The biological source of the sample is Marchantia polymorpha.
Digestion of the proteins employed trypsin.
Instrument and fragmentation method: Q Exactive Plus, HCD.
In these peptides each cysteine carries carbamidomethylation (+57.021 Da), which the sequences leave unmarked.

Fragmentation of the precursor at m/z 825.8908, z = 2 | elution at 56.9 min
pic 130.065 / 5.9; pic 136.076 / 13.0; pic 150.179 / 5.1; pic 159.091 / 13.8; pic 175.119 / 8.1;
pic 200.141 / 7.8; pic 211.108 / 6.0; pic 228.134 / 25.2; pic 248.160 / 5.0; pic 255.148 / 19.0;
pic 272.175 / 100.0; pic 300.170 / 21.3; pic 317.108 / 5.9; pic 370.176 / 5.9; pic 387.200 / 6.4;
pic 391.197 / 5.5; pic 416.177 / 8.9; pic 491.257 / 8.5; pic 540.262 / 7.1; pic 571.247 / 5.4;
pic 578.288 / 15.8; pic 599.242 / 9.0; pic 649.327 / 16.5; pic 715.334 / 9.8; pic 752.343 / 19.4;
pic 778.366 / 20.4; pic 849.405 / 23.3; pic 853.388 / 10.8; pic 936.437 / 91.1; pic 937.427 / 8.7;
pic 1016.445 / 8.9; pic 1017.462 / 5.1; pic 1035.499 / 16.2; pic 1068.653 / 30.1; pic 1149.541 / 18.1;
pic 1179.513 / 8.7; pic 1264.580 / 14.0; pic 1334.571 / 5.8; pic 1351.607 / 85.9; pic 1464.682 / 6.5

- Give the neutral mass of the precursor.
  It is 1649.767 Da, since (m/z − 1.00728) × 2 gives that value.

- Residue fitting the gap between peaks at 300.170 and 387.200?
  The residue matching the gap of 87.030 is serine (S), residue mass 87.032.

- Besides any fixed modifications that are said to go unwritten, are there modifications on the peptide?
  No.

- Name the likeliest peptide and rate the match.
  WISDNVSAEASSQTR (prob. 99%)

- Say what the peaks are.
  272.175  a2
936.437  y9
1351.607  y13
849.405  y8
300.170  b2
778.366  y7
1149.541  y11
649.327  y6
1035.499  y10
578.288  y5
1264.580  y12
159.091  W immonium
715.334  b6
599.242  b5-NH3
416.177  int SDNV
491.257  y4
175.119  y1
1464.682  y14
387.200  b3
317.108  int SDN
1334.571  y13-NH3

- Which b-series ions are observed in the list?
  b2, b3 and b6.

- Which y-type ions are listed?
  y1, y4, y5, y6, y7, y8, y9, y10, y11, y12, y13 and y14.

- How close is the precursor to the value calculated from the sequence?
  The mass error is +1.5 ppm, as the calculated m/z is 825.8895.

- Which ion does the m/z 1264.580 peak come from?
  m/z 1264.580, ion y12, the last 12 residues (DNVSAEASSQTR), charge 1+.